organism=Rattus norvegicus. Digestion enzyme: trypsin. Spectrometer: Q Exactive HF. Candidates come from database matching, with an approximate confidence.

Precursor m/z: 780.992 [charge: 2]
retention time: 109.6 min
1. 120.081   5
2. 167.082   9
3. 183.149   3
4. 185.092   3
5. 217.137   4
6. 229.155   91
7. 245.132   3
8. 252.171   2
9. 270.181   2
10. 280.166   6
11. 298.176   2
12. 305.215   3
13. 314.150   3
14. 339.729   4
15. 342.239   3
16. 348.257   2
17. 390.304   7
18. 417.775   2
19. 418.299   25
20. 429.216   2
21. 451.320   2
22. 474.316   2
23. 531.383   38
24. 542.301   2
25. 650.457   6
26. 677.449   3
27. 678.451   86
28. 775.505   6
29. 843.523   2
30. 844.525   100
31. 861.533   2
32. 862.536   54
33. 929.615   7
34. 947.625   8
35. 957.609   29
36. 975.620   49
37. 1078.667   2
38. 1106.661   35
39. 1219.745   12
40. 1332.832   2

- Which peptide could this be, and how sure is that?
  [+304.2071]-IIFPSIMLLPL
Chance of being right: 0.99

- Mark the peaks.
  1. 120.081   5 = imm. F
2. 167.082   9 = int. PS-H2O
3. 183.149   3 = none
4. 185.092   3 = int. PS
5. 217.137   4 = int. IM-CO
6. 229.155   91 = y2
7. 245.132   3 = int. IM
8. 252.171   2 = none
9. 270.181   2 = none
10. 280.166   6 = int. PSI-H2O
11. 298.176   2 = int. PSI
12. 305.215   3 = tag ion
13. 314.150   3 = none
14. 339.729   4 = none
15. 342.239   3 = y3
16. 348.257   2 = none
17. 390.304   7 = a1
18. 417.775   2 = none
19. 418.299   25 = b1
20. 429.216   2 = int. PSIM
21. 451.320   2 = none
22. 474.316   2 = none
23. 531.383   38 = b2
24. 542.301   2 = int. PSIML
25. 650.457   6 = a3
26. 677.449   3 = none
27. 678.451   86 = b3
28. 775.505   6 = b4
29. 843.523   2 = none
30. 844.525   100 = b5-H2O
31. 861.533   2 = none
32. 862.536   54 = b5
33. 929.615   7 = none
34. 947.625   8 = a6
35. 957.609   29 = b6-H2O
36. 975.620   49 = b6
37. 1078.667   2 = a7
38. 1106.661   35 = b7
39. 1219.745   12 = b8
40. 1332.832   2 = b9

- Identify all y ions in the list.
  y2 and y3.